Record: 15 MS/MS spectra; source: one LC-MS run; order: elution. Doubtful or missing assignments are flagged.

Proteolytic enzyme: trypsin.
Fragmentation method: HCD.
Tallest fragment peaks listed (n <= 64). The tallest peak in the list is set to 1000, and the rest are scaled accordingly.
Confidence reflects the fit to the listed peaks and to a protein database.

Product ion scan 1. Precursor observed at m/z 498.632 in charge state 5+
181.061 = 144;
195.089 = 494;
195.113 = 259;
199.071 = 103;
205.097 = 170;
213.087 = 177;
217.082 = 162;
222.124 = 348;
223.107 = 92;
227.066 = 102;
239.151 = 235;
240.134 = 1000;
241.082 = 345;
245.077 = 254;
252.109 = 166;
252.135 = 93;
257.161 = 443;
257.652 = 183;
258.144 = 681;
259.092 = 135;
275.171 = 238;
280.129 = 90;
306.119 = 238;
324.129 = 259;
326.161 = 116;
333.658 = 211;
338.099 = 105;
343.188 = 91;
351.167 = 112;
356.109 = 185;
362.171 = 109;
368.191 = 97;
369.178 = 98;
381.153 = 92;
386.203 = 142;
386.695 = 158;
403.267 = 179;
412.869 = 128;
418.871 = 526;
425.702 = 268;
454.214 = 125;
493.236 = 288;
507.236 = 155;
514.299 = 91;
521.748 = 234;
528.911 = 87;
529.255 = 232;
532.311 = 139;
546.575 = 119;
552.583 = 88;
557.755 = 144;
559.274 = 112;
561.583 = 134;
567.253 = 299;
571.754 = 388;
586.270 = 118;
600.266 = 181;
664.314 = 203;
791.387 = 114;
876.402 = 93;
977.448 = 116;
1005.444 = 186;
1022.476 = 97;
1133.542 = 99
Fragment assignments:
mz,ion
275.17,y2 +QK
403.27,y3 +K
532.31,y4 +E
195.09,b2 +HG
324.13,b3 +E
333.66,b5++ +WR
425.70,b7++ +PS
507.24,b8++ +Y
571.75,b9++ +E
664.31,b10++ +K[Carbamidomethyl]
528.91,b12+++ +QE
567.25,b13+++ +D
257.16,y2-H2O
258.14,y2-NH3
514.30,y4-H2O
257.65,y4-H2O++
386.70,y6-H2O++
306.12,b3-H2O
368.19,int(EKQ-H2O)
386.20,int(EKQ)
529.26,int(GEWR)
Call: HGEWRPSYEK[Carbamidomethyl]QEDEEEKQK (uncertain) / HGEWRPSYE[Carbamidomethyl]KQEDEEEKQK (outside chance) / [Carbamidomethyl]-HGEWRPSYEKQEDEEEKQK (outside chance)
The doubt is over which residue is modified.

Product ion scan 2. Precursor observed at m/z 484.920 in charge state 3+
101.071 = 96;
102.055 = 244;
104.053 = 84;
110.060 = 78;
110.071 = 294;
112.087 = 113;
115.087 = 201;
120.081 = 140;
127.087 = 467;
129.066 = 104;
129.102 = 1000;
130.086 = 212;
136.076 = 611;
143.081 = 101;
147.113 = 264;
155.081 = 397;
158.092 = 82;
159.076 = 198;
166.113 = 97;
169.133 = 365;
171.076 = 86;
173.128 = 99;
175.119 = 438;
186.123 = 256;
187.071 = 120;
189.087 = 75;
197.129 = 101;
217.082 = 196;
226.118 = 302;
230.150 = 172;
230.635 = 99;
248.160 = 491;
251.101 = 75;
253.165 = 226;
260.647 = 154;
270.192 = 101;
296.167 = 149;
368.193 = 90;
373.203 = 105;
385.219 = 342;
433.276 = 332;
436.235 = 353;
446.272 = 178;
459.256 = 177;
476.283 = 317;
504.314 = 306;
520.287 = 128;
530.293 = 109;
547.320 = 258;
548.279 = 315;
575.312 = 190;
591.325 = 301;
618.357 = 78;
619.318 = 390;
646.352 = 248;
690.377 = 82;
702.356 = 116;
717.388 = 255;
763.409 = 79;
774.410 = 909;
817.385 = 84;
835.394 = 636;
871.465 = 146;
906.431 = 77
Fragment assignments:
mz,ion
147.11,y1 +K
248.16,y2 +T
476.28,y4 +GK[Carbamyl]
547.32,y5 +A
618.36,y6 +A
270.19,b2 +IR
385.22,b3 +D
548.28,b4 +Y
619.32,b5 +A
835.39,b7 +TD
906.43,b8 +A
129.10,y1-H2O
130.09,y1-NH3
230.15,y2-H2O
459.26,y4-NH3
530.29,y5-NH3
253.17,b2-NH3
127.09,b2-NH3++
368.19,b3-NH3
702.36,b6-H2O
817.39,b7-H2O
520.29,a4
591.33,a5
112.09,imm. R-NH3
136.08,imm. Y
Call: IRDYATDAAGK[Carbamyl]TK (probable)
Stretches of unproven order: I1-R2, T6-D7, G10-K11

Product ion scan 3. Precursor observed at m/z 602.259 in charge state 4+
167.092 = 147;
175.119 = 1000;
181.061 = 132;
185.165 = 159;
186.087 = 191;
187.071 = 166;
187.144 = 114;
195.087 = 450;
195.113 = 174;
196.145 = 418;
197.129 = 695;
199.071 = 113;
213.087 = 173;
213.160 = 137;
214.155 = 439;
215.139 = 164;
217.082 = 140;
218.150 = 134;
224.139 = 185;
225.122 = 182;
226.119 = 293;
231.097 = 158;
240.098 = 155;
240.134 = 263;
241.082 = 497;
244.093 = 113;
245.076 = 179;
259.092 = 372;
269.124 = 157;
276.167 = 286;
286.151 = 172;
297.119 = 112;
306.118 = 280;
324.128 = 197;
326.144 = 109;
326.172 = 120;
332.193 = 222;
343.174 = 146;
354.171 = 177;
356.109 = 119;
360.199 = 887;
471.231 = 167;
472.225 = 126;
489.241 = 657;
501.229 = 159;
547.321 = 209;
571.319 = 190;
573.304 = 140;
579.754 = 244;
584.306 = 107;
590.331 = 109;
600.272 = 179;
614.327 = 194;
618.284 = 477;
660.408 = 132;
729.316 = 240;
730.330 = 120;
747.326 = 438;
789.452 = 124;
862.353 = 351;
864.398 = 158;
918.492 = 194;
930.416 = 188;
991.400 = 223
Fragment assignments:
mz,ion
175.12,y1 +R
360.20,y3 +GQ
489.24,y4 +E
618.28,y5 +E
747.33,y6 +E
862.35,y7 +D
991.40,y8 +E
195.09,b2 +HG
324.13,b3 +E
579.75,b9++
286.15,y2-NH3
343.17,y3-NH3
471.23,y4-H2O
600.27,y5-H2O
729.32,y6-H2O
306.12,b3-H2O
167.09,a2
186.09,int(GQ)
187.07,int(GE)
217.08,int(ED-CO)
231.10,int(EE-CO)
241.08,int(EE-H2O)
245.08,int(ED)
259.09,int(EE)
Call: HGEW[Oxidation]RPSYEKEEDEEEGQR (uncertain) / HGEWRP[Oxidation]SYEKEEDEEEGQR (outside chance)
The doubt is over which residue is modified.

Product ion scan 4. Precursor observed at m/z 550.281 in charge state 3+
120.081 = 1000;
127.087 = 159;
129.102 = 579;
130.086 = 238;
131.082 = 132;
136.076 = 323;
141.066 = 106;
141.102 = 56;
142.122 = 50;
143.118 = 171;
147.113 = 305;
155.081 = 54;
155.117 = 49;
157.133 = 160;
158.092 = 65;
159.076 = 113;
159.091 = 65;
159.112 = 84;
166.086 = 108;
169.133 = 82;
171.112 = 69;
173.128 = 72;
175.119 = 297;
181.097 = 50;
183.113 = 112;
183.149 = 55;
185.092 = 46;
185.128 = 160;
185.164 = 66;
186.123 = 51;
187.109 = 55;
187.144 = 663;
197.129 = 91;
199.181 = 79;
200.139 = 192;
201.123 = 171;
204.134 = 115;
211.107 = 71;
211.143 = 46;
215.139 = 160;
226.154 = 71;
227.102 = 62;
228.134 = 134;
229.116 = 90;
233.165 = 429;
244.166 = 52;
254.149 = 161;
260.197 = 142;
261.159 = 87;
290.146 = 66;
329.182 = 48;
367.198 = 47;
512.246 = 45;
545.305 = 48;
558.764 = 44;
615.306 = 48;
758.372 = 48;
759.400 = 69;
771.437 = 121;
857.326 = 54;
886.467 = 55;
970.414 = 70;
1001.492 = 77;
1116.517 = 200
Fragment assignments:
mz,ion
147.11,y1 +K
260.20,y2 +I
771.44,y6
886.47,y7 +D
1001.49,y8 +D
1116.52,y9 +D
558.76,y9++
615.31,y10++ +I
159.08,b2 +GT
129.10,y1-H2O
130.09,y1-NH3
141.07,b2-H2O
254.15,b3-H2O
131.08,a2
244.17,a3
512.25,int(ERPE)
120.08,imm. F
Call: GTLFIDDDERPEIK picked at isotope +1 (secure)
Stretches of unproven order: G1-T2, L3-F4, E9-E12

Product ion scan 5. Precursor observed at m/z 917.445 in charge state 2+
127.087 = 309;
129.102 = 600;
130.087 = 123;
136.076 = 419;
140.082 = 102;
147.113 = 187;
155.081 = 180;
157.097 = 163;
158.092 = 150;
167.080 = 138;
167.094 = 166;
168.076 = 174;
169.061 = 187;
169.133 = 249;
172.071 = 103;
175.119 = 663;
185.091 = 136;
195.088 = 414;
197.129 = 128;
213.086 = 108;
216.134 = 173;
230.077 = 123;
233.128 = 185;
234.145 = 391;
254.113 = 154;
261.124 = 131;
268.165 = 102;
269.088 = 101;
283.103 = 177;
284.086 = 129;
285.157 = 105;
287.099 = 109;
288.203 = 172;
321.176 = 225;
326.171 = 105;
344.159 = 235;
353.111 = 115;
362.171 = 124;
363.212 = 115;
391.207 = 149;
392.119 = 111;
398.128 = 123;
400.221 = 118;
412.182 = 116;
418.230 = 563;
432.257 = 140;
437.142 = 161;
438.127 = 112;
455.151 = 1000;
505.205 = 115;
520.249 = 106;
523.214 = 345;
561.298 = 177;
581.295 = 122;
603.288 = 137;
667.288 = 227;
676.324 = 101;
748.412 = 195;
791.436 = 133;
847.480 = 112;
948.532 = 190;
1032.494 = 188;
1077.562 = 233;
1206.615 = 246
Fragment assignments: nothing assigned
Call: unidentified

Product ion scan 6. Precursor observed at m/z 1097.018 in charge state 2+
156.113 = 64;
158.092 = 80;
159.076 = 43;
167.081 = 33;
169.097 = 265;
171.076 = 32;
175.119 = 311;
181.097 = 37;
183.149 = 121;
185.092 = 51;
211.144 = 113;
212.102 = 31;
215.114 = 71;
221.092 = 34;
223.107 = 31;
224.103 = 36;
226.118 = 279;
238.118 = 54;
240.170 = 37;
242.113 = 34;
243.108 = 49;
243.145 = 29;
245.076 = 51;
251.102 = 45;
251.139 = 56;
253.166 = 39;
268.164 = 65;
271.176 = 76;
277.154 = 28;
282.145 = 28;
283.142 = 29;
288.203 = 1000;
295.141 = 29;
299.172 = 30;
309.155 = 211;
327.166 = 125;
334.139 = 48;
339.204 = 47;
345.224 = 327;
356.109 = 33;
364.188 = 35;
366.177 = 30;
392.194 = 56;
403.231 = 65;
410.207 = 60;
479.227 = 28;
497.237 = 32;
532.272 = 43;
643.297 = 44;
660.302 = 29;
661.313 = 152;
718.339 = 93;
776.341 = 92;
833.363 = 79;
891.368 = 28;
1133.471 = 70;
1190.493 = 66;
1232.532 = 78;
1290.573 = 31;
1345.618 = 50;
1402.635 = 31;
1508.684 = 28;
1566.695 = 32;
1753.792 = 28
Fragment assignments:
mz,ion
175.12,y1 +R
288.20,y2 +L
403.23,y3 +D
532.27,y4 +E
661.31,y5 +E
776.34,y6 +D
891.37,y7 +D
1133.47,y9 +NQ
1232.53,y10 +V
1345.62,y11 +L
1508.68,y12 +Y
268.16,b2 +[Carbamidomethyl]-IP
339.20,b3 +A
158.09,y1-NH3
271.18,y2-NH3
643.30,y5-H2O
240.17,a2
159.08,int(GT)
169.10,int(PA)
215.11,int(NQ-CO)
223.11,int(SY-CO)
226.12,int(PAG)
243.11,int(NQ)
245.08,int(DE)
251.10,int(SY)
277.15,int(YL)
327.17,int(PAGT)
364.19,int(SYL)
Call: [Carbamidomethyl]-IPAGTTSYLVNQDDEEDLR (outside chance) / [Carbamidomethyl]-LPAGTTSYLVNQDDEEDLR (outside chance)
The sequence fits with Ile and with Leu.

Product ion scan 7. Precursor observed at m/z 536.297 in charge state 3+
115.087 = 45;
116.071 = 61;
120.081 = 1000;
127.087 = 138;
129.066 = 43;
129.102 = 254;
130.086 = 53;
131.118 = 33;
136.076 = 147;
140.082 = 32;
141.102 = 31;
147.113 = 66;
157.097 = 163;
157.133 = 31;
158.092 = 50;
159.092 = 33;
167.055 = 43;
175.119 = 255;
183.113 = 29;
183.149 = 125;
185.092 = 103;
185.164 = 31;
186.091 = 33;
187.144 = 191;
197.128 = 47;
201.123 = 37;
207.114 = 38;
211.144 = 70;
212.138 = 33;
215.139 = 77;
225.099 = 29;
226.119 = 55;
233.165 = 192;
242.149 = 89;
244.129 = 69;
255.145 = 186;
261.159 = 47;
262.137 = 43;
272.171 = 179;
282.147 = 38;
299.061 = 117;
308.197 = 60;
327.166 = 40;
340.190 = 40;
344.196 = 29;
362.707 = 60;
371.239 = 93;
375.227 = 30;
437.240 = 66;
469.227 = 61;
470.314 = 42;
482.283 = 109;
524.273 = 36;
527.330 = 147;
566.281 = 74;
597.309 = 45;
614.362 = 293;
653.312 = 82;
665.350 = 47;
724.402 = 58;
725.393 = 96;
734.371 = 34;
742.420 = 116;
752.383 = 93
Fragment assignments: nothing assigned
Call: not identified

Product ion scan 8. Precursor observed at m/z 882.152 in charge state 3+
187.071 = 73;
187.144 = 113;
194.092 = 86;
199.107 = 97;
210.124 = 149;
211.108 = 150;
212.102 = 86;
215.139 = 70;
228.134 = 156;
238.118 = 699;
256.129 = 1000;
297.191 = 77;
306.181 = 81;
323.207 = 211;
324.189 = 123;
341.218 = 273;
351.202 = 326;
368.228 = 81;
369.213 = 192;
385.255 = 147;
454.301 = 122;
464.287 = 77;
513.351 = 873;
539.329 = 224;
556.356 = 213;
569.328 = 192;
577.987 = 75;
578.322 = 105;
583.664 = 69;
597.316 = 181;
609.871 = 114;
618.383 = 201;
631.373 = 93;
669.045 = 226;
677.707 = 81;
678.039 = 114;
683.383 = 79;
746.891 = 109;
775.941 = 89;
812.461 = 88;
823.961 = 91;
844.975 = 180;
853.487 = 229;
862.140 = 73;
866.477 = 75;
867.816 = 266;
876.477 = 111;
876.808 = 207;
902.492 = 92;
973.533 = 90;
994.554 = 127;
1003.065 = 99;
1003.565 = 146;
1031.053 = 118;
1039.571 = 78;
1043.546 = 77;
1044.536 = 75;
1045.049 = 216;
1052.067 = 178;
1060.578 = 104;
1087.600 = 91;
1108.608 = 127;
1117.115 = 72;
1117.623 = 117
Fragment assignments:
mz,ion
385.26,y3 +PLR
513.35,y4 +K
812.46,y7 +PSD
256.13,b3 +GPT
369.21,b4 +L
368.23,y3-NH3
306.18,y5-NH3++
973.53,y16-NH3++
238.12,b3-H2O
351.20,b4-H2O
464.29,b5-H2O
228.13,a3
341.22,a4
876.48,parent-NH3+++
876.81,parent-NH3+++ iso1
Call: GPTLLEALDQINEPK[Carbamidomethyl]RPSDKPLR (outside chance) / GPTLLEALDQINE[Carbamidomethyl]PKRPSDKPLR (outside chance) / GPTLLE[Carbamidomethyl]ALDQINEPKRPSDKPLR (outside chance)
The doubt is over which residue is modified.

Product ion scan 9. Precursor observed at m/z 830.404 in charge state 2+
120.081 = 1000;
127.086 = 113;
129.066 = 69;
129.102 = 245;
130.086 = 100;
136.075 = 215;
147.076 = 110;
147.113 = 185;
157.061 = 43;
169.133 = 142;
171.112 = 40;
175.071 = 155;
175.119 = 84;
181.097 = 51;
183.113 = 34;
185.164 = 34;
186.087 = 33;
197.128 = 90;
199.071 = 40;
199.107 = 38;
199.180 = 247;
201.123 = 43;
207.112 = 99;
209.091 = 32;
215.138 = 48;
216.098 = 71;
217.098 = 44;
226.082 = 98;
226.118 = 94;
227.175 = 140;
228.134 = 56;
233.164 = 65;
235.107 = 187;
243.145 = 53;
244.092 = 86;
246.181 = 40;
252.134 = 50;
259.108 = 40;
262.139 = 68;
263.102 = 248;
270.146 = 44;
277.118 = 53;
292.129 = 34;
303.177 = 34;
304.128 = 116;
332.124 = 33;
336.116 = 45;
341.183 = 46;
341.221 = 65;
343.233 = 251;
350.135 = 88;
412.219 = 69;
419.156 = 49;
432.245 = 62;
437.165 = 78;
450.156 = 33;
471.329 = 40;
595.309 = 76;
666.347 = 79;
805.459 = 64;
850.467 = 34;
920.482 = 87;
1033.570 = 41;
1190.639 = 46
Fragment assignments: nothing assigned
Call: unassigned

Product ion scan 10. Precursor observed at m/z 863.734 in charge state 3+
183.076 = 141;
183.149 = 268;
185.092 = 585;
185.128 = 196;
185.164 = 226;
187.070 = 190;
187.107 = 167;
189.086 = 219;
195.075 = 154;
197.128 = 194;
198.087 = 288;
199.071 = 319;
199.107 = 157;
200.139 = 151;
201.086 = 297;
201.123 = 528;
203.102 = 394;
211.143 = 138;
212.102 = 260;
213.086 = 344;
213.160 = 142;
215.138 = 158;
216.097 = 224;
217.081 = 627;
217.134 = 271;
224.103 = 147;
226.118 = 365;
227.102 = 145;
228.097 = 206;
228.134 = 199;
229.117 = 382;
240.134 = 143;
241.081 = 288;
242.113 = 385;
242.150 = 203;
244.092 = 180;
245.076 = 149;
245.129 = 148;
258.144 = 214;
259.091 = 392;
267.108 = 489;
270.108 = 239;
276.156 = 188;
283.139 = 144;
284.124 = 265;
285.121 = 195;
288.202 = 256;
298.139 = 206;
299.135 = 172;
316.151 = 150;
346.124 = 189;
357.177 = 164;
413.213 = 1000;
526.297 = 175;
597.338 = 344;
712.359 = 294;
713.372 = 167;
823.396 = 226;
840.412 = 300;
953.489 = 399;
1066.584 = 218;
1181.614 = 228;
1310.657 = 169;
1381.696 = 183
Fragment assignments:
mz,ion
276.16,y2 +EK
413.21,y3 +H
526.30,y4 +I
597.34,y5 +A
712.36,y6 +D
840.41,y7 +Q
953.49,y8 +L
1066.58,y9 +L
1181.61,y10 +D
1310.66,y11 +E
1381.70,y12 +A
203.10,b2 +TT
258.14,y2-H2O
823.40,y7-NH3
185.09,b2-H2O
242.11,b3-H2O
198.09,int(GSA-H2O)
216.10,int(GSA)
298.14,int(SEV-H2O)
316.15,int(SEV)
346.12,int(SEE)
357.18,int(LQD)
Call: TTGSASEVSEEEAEDLLQDAIHEK picked at isotope +1 (secure)
Stretches of unproven order: G3-E12, E23-K24

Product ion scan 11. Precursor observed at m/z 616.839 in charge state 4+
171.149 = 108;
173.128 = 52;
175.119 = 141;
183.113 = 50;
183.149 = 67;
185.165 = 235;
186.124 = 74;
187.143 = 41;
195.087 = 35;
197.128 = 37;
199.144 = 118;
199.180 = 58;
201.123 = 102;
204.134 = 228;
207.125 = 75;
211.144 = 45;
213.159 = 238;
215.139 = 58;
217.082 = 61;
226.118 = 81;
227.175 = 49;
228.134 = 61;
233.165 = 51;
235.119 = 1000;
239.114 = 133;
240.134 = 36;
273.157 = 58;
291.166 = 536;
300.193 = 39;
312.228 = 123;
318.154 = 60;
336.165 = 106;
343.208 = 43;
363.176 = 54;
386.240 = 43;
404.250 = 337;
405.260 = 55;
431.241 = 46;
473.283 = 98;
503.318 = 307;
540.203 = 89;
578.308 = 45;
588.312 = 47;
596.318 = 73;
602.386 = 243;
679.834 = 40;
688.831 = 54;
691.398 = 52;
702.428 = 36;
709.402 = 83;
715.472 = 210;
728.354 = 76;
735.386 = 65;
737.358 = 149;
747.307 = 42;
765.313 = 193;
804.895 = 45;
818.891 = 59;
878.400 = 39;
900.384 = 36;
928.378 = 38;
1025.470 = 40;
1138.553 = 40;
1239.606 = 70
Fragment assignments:
mz,ion
204.13,y2 +GK
291.17,y3 +S
404.25,y4 +L
503.32,y5 +V
602.39,y6 +V
715.47,y7 +L
235.12,b2 +PH
336.17,b3 +T
596.32,b5 +IF
709.40,b6 +L
737.36,b13++
818.89,b14++ +Y
186.12,y2-H2O
273.16,y3-H2O
386.24,y4-H2O
318.15,b3-H2O
431.24,b4-H2O
578.31,b5-H2O
691.40,b6-H2O
728.35,b13-H2O++
207.13,a2
171.15,int(VV-CO)
173.13,int(LS-CO)
183.11,int(LS-H2O)
183.15,int(LP-CO)
185.17,int(LV-CO)
187.14,int(TI-CO)
197.13,int(TI-H2O)
199.14,int(VV)
199.18,int(IL-CO)
201.12,int(LS)
211.14,int(LP)
213.16,int(LV)
215.14,int(TI)
217.08,int(TD)
226.12,int(PQ)
227.18,int(IL)
239.11,int(HT)
300.19,int(VLS)
312.23,int(LVV)
363.18,int(PQH)
Call: PHTIFLPQHTDADYILVVLSGK (secure)
Stretches of unproven order: P1-H2, I4-F5, P7-D13, G21-K22

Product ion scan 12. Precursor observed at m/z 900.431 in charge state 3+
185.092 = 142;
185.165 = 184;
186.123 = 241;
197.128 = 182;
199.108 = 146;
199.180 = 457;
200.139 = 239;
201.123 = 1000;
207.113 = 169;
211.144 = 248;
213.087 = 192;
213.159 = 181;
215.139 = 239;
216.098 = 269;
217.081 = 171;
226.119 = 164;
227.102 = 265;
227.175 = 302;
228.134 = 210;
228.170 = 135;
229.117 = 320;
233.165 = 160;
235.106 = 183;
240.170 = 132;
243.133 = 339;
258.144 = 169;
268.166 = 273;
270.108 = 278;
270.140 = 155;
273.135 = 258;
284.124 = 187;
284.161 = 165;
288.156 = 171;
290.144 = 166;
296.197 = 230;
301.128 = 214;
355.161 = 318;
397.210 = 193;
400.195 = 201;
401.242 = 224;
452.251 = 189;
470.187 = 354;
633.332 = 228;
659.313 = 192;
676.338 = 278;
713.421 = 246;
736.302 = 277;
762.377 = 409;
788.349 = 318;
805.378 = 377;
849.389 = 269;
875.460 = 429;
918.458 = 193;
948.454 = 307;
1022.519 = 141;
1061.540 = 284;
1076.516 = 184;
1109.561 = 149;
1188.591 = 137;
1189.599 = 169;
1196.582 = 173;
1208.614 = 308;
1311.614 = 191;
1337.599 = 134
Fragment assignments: nothing assigned
Call: unassigned

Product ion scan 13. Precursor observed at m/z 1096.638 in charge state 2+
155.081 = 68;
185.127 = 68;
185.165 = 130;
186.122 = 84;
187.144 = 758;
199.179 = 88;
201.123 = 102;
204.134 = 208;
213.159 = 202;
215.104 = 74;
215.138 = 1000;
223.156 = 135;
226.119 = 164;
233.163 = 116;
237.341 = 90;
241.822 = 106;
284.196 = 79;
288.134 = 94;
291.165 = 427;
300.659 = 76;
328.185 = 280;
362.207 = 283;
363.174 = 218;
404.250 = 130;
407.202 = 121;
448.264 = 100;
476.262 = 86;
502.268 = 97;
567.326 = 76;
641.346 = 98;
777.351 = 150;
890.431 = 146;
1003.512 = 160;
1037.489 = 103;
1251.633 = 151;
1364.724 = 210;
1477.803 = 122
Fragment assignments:
mz,ion
204.13,y2 +GK
291.17,y3 +S
404.25,y4 +L
215.14,b2 +TI
362.21,b3 +F
1251.63,b11
1364.72,b12 +L
1477.80,b13 +I
186.12,y2-H2O
187.14,a2
185.17,int(LV-CO)
201.12,int(LS)
213.16,int(LV)
226.12,int(PQ)
363.17,int(PQH)
476.26,int(LPQH)
Call: TIFLPQHIDADLILVVLSGK (probable)
Stretches of unproven order: T1-I2, L4-D11, L14-V16, G19-K20

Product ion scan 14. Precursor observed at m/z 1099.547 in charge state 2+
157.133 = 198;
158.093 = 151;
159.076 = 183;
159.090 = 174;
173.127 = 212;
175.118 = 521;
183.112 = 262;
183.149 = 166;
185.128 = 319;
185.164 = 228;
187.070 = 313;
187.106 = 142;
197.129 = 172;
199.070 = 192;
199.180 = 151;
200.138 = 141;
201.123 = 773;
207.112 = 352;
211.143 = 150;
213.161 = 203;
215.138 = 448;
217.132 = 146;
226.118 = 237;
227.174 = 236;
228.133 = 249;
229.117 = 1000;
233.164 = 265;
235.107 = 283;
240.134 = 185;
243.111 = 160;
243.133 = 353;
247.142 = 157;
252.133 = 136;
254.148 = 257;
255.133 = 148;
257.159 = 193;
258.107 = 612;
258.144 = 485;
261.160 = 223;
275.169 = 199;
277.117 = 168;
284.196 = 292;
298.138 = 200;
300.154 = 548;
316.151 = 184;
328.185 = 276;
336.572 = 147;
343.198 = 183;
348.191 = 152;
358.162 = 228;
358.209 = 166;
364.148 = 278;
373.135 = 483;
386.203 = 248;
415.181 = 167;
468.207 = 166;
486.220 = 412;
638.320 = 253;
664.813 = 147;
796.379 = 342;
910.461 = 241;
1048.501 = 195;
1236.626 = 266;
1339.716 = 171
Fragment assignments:
mz,ion
275.17,y2 +QK
638.32,y5 +SFE
796.38,y7 +SA
1236.63,y11
229.12,b2 +ID
300.15,b3 +A
486.22,b5 +AD
257.16,y2-H2O
258.14,y2-NH3
386.20,y3-H2O
468.21,b5-H2O
201.12,a2
258.11,int(DAA)
298.14,int(DIS-H2O)
316.15,int(DIS)
328.19,int(LVD)
348.19,int(SFL)
358.16,int(DLE)
364.15,int(ESF)
373.14,int(DAAD)
Call: IDAADLESFLVDISASFEQK (probable)
Stretches of unproven order: I1-D2, A4-D5, L6-F9, L10-I13, S14-A15, S16-E18, Q19-K20

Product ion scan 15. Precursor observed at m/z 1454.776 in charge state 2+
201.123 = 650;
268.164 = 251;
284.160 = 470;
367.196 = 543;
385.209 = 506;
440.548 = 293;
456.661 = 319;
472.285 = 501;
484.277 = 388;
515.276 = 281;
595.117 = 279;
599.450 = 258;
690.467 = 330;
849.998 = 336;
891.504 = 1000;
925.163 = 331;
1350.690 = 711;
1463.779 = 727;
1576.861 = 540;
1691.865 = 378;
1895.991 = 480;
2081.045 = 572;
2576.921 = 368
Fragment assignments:
mz,ion
891.50,y8
1350.69,y13
1463.78,y14 +L
1576.86,y15 +I
1691.87,y16 +D
1895.99,y18 +GF
2081.05,y20 +GQ
201.12,b2 +SL
284.16,b3-H2O
385.21,b4-H2O
484.28,b5-H2O
Call: SLTTVGGVIGQGFDILGSTVDNLTAFLGR (probable)
Stretches of unproven order: S1-L2, T3-I9, G10-Q11, G12-F13, G17-D21, N22-R29